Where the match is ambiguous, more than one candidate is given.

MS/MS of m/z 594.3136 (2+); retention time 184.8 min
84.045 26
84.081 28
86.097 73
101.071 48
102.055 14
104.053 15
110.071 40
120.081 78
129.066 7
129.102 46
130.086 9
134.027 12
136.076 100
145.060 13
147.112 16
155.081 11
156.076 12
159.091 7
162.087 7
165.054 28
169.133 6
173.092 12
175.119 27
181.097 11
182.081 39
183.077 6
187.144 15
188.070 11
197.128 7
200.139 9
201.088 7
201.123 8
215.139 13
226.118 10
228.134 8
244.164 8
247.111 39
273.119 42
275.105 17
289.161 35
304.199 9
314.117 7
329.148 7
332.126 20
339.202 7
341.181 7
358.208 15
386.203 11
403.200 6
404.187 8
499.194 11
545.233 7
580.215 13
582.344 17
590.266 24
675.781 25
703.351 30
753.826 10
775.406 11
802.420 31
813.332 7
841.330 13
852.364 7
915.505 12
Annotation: y1 175.119 | y2 289.161 | y3 404.187 | y4 590.266 | y5 703.351 | y6 802.420 | y7 915.505 | b2 145.060 | b3 273.119 | b4 386.203 | a4 358.208 | imm. Q-NH3 84.045 | imm. L/I 86.097 | imm. Q 101.071 | imm. W 159.091
Call: SGQIVLWDNR - almost certain, 99%
Modified residues: none; Molecular formula: C52H82N16O16; Mass error: +2.7 ppm; Bond coverage: 8 of 9; Cleavage: one end was not made by the enzyme; Order not fixed by the main ion series: S1-G2

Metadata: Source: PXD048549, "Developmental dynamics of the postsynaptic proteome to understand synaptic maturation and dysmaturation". Organisms in this study: Callithrix jacchus and Mus musculus. Sample conditions: health: normal; time: adult; extract: postsynaptic density fraction. Peptides were produced with trypsin as the protease. Fragmentation by HCD; spectra measured on Q Exactive HF-X.